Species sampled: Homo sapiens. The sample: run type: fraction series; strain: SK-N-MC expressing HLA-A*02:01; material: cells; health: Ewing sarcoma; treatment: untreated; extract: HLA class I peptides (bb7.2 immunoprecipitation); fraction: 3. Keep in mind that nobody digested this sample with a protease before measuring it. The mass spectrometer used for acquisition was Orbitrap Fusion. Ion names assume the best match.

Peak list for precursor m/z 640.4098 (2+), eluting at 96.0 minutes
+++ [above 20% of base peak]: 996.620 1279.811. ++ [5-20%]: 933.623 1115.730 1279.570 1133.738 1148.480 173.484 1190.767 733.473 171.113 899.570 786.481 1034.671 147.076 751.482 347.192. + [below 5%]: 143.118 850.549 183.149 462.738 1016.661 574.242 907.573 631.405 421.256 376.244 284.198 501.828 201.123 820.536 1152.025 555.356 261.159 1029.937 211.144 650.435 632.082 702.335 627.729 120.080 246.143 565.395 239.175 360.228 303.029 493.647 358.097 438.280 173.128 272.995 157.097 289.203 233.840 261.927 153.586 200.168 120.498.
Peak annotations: 147.08 is y2+, 246.14 is y3+, 347.19 is y4+, 786.48 is y8+, 899.57 is y9+, 996.62 is y10+, 555.36 is y11++, 171.11 is b2+, 284.20 is b3+, 820.54 is b8+, 933.62 is b9+, 1034.67 is b10+, 1133.74 is b11+, 1190.77 is b12+, 1016.66 is b10-H2O+, 1115.73 is b11-H2O+, 143.12 is a2+, 631.41 is precursor-H2O++, 1279.81 is precursor+, 157.10 is internal-VG, 173.13 is internal-TV-CO, 183.15 is internal-LP-CO, 201.12 is internal-TV, 211.14 is internal-LP, 438.28 is internal-PIAR, 650.44 is internal-PIARVL
Suggested sequence: GLLPIARVLTVGA (confident)
Mods: none
Molecular formula: C59H106N16O15
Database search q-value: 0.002
Protein: Low-density lipoprotein receptor-related protein 1B (LRP1B, Q9NZR2)
Protein's organism: Homo sapiens
Observed mass: 1278.805 Da
Order not fixed by the main ion series: G1-L2, A6-V8